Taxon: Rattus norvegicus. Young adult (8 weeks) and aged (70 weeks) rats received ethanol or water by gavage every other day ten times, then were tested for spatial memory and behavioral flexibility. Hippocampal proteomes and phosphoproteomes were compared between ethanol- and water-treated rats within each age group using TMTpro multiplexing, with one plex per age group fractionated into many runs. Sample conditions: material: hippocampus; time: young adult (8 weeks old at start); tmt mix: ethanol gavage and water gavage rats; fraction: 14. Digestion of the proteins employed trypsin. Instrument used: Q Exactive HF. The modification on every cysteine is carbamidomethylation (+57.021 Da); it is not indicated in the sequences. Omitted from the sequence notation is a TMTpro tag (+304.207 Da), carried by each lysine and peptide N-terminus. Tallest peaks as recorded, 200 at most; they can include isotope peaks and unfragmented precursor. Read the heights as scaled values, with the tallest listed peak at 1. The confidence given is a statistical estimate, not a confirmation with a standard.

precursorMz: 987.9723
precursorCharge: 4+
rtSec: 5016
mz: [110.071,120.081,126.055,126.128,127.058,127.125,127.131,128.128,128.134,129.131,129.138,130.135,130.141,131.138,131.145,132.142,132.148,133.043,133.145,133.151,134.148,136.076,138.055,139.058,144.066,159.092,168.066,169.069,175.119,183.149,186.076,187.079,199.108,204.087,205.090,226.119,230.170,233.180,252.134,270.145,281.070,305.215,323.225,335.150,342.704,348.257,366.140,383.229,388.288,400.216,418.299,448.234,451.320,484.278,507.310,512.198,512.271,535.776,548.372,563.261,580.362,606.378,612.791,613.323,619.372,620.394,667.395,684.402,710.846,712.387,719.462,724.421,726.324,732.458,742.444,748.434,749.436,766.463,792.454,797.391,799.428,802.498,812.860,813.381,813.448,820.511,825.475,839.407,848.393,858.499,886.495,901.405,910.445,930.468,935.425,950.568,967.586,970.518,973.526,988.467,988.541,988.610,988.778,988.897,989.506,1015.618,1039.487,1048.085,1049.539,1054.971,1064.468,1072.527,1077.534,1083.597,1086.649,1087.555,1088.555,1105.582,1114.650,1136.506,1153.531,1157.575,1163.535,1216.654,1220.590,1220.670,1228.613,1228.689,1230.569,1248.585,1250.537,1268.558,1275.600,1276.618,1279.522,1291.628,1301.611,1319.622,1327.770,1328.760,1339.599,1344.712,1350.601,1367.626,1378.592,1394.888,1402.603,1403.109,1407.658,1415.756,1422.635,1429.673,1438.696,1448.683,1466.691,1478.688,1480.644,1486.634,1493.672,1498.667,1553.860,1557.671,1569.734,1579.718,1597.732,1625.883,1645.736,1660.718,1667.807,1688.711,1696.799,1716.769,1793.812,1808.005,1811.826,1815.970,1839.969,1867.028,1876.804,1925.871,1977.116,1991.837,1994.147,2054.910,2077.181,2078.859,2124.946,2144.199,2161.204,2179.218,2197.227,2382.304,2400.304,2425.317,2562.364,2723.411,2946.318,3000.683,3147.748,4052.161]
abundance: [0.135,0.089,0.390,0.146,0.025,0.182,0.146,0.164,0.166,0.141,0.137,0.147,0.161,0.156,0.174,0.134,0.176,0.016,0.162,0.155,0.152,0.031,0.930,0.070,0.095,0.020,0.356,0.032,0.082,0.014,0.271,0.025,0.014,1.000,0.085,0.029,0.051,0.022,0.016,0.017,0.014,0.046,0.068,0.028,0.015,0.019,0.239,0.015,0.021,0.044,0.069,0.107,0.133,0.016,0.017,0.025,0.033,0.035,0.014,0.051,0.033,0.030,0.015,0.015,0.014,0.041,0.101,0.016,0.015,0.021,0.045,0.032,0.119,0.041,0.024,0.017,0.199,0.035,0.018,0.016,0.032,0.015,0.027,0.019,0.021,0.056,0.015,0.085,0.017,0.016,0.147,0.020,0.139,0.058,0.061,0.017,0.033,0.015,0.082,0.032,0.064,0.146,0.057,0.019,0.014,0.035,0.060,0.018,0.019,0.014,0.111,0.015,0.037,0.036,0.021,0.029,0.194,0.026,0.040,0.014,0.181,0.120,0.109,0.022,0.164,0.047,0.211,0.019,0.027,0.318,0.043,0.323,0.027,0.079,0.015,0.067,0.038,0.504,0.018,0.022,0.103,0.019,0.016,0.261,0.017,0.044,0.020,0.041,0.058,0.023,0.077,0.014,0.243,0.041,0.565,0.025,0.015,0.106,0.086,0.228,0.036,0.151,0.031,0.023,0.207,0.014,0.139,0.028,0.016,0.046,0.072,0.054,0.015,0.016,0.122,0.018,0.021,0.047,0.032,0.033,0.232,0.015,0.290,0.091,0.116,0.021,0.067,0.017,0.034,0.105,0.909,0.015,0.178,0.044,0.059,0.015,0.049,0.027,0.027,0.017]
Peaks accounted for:
* 204.09 = HexNAc
* 138.06 = HexNAc fragment
* 2197.23 = Y1
* 168.07 = HexNAc-2H2O
* 1994.15 = Y0
* 186.08 = HexNAc-H2O
* 366.14 = HexHexNAc
* 749.44 = y4-NH3
* 127.13 = tag reporter
* 2400.30 = Y2
* 132.15 = tag reporter
* 131.15 = tag reporter
* 128.13 = tag reporter
* 128.13 = tag reporter
* 133.15 = tag reporter
* 130.14 = tag reporter
* 131.14 = tag reporter
* 133.15 = tag reporter
* 134.15 = tag reporter
* 130.14 = tag reporter
* 127.13 = tag reporter
* 126.13 = tag reporter
* 129.13 = tag reporter
* 129.14 = tag reporter
* 132.14 = tag reporter
* 451.32 = y1
* 667.40 = y3
* 144.07 = HexNAc fragment
* 120.08 = immonium F
* 205.09 = HexNAc M+1
* 139.06 = HexNAc fragment M+1
* 418.30 = b1
* 2562.36 = Y3
* 820.51 = b5
* 305.22 = tag ion
* 719.46 = b4
* 1114.65 = b7
* 766.46 = y4
* 580.36 = y2
* 967.59 = b6
* 169.07 = HexNAc-2H2O M+1
* 606.38 = b3
* 187.08 = HexNAc-H2O M+1
* 1086.65 = a7
Candidate: ISTLTFFNVSEK plus an N-glycan near 1955 Da; its composition is open
ID confidence: 0.90
Could also be: n/a
Measured neutral mass: 3947.860 Da